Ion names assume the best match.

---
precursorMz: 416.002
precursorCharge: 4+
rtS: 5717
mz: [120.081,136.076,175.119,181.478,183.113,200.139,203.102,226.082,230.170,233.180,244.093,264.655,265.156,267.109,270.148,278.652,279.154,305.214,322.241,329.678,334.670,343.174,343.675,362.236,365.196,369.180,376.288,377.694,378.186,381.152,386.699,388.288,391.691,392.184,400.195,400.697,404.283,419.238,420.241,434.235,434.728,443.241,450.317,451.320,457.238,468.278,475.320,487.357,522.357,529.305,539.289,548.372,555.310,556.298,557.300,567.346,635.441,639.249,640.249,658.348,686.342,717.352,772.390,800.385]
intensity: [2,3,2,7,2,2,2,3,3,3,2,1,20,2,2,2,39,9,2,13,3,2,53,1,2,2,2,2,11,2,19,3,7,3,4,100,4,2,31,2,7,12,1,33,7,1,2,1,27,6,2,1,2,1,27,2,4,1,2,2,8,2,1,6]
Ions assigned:
451.32	y_1
522.36	y_2
635.44	y_3
420.24	b_1
557.30	b_2
279.15	b_2(2+)
686.34	b_3
343.68	b_3(2+)
800.39	b_4
400.70	b_4(2+)
457.24	b_5(2+)
539.29	b_2-18
270.15	b_2-18(2+)
334.67	b_3-18(2+)
391.69	b_4-18(2+)
392.18	b_4-17(2+)
529.31	a_2
658.35	a_3
772.39	a_4
226.08	internal EN-18
244.09	internal EN
267.11	internal HE
381.15	internal HEN
305.21	tag ion
Sequences that fit:
  [TMTpro]-DHENIIIAK[TMTpro] 99%
Mods: a TMTpro tag on the N-terminus and a TMTpro tag on K9; Cleavages seen: 8 of 8; From protein: Protein disulfide-isomerase (P4hb, P09103); Residues: 418-426; Species: Mus musculus; Observed mass: 1659.979 Da; Stretches of unproven order: none

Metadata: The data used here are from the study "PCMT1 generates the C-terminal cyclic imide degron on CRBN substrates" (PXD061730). Organisms in this study: Homo sapiens and Mus musculus. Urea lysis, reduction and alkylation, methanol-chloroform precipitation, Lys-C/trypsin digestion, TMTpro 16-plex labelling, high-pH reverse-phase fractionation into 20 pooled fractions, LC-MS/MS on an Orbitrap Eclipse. Sample conditions: run type: fraction series; material: hippocampus; tmt channels: wild type and Crbn knockout mice (4 each); fraction: 4. Protease for the digest: trypsin. Instrument: Orbitrap Eclipse; fragmentation: HCD.